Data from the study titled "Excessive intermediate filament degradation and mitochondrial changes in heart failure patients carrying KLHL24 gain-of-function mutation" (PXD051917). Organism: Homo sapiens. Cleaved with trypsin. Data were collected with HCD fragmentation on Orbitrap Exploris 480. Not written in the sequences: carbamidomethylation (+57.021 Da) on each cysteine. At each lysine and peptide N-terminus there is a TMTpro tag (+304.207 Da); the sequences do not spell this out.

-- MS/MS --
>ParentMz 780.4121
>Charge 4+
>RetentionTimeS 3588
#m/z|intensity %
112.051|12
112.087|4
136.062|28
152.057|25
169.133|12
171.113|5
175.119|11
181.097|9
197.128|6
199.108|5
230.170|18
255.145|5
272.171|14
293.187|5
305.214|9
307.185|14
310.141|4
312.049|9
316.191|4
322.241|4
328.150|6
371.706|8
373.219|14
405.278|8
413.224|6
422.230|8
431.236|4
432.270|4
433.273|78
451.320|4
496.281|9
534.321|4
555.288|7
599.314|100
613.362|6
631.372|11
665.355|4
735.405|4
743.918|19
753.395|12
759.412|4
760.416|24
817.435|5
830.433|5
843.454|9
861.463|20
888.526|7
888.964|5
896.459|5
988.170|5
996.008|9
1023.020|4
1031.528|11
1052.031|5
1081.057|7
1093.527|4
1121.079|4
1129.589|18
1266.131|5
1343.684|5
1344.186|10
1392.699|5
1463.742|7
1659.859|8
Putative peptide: QPTETPVASQSSDKPSRDPETPR
Confidence in the match: very high, 99%
Could also be: none
Modified residues: only the fixed ones | Molecular formula: C119[13C]14H218N34[15N]4O47 | Precursor mass error: +0.2 ppm | Intensity explained: 67% | Cleavages seen: 12 of 22 | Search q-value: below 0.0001 | From protein: Cell division cycle-associated protein 3 (CDCA3, Q99618) | Species: Homo sapiens
Marked peaks: 175.119 -> y1 | 272.171 -> y2 | 373.219 -> y3 | 599.314 -> y5 | 743.918 -> y10++ | 496.281 -> y10+++ | 996.008 -> y15++ | 1031.528 -> y16++ | 1081.057 -> y17++ | 1129.589 -> y18++ | 753.395 -> y18+++ | 1343.684 -> y22++ | 433.273 -> b1 | 631.372 -> b3 | 760.416 -> b4 | 861.463 -> b5 | 255.145 -> y2-NH3 | 735.405 -> y10-NH3++ | 1023.020 -> y16-NH3++ | 1121.079 -> y18-NH3++ | 613.362 -> b3-H2O | 843.454 -> b5-H2O | 1463.742 -> b22-H2O++ | 405.278 -> a1 | 169.133 -> int(PV-CO) | 171.113 -> int(VA) | 181.097 -> int(PT-H2O) | 197.128 -> int(PV) | 199.108 -> int(PT) | 310.141 -> int(PTE-H2O) | 328.150 -> int(PTE) | 112.087 -> imm. R-NH3 | 305.214 -> whole tag | 1344.186 -> y22++ isotope